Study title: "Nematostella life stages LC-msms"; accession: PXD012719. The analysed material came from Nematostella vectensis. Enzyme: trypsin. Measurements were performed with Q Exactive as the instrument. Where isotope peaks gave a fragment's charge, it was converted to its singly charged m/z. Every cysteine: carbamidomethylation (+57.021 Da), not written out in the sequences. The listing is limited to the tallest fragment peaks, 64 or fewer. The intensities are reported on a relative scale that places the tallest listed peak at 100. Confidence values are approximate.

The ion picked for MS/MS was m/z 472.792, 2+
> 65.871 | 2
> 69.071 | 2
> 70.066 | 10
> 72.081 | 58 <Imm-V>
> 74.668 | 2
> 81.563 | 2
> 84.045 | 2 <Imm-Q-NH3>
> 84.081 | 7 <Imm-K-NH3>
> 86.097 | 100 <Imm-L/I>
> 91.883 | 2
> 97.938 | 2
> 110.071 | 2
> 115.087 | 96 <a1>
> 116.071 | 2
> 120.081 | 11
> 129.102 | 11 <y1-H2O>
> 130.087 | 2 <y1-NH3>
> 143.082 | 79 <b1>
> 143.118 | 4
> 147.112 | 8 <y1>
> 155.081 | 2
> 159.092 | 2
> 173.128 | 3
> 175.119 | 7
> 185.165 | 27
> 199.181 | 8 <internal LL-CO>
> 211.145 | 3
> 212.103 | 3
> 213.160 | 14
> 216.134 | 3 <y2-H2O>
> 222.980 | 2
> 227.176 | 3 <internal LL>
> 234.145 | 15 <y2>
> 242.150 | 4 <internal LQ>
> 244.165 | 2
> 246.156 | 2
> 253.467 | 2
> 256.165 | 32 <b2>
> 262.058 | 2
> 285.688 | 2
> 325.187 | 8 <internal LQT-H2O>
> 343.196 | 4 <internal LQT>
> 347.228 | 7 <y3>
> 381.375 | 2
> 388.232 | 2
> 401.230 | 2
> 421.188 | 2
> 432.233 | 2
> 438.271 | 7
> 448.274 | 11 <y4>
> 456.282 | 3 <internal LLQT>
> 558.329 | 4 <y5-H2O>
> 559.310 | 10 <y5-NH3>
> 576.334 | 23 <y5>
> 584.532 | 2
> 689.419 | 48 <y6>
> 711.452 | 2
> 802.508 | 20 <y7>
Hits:
#1 [Carbamyl]-VLLQTISK (fairly high)
Formula: C42H77N11O13
Explained intensity: 81%
Bond coverage: 7 of 7
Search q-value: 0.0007
Source protein: Propionyl-CoA carboxylase alpha chain, mitochondrial (NEMVEDRAFT_v1g171935, A7SLP5)
Species: Nematostella vectensis
Order not fixed by the main ion series: none